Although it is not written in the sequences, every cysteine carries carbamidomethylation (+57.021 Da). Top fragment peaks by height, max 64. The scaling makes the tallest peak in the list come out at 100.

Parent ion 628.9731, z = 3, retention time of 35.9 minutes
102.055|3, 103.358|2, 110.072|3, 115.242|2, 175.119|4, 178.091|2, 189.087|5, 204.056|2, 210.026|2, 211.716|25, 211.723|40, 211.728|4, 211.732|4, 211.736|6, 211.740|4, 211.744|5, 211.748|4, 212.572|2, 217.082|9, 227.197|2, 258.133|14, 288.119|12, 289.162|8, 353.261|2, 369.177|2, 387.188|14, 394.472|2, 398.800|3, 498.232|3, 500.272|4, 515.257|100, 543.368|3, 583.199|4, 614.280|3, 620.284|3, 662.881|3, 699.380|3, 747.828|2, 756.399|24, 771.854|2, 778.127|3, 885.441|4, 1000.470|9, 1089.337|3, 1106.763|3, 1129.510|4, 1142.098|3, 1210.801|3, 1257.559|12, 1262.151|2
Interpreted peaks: 175.119 [y1 +R] | 289.162 [y2 +N] | 515.257 [y4 +PE] | 258.133 [y4++] | 699.380 [y6 +AL] | 217.082 [b2 +SE] | 288.119 [b3 +A] | 387.188 [b4 +V] | 500.272 [b5 +L] | 1129.510 [b10] | 1257.559 [b12 +GA] | 498.232 [y4-NH3] | 620.284 [y11-H2O++] | 369.177 [b4-H2O] | 189.087 [a2] | 102.055 [Imm-E]
Likeliest peptide: SEAVLQQEDEGALPENR (prob. 99%)
Mods: none | Chemical formula: C77H125N23O32 | Calculated monoisotopic mass: 1883.8861 Da | Intensity explained: 52% | Bonds covered: 10 of 16 | Species: Homo sapiens | Precursor neutral mass: 1883.897 Da | Stretches of unproven order: S1-E2, Q6-E10, P14-E15

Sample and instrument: organism=Homo sapiens. The sample: strain: U2OS; material: cells; extract: SUMO-modified peptides enriched; method: Q Exactive HF, fractionated; fraction: fraction 0. The protease here was trypsin. Note that fragmentation was by HCD.